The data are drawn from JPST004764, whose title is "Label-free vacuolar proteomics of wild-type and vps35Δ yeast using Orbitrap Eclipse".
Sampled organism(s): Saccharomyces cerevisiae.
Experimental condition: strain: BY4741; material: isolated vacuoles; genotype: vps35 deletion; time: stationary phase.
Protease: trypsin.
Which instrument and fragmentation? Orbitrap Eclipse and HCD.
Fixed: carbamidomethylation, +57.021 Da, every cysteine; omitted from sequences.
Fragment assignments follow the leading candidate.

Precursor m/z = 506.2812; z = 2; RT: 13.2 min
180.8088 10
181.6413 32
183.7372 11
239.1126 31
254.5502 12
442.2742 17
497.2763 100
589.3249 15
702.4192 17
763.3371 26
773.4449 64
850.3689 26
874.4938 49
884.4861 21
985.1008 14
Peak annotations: 589.3249 = y5; 702.4192 = y6 +L; 773.4449 = y7 +A; 874.4938 = y8 +T; 239.1126 = b2 +HT; 497.2763 = parent-18^2
Best match: HTALIVSDR [99%]
PTMs: none
Elemental formula: C43H74N14O14
Bonds covered: 4 of 8
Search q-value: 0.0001
From protein: Vacuolar protein sorting-associated protein 8 (VPS8, P39702)
Precursor neutral mass: 1010.548 Da
Order taken from the database: I5-R9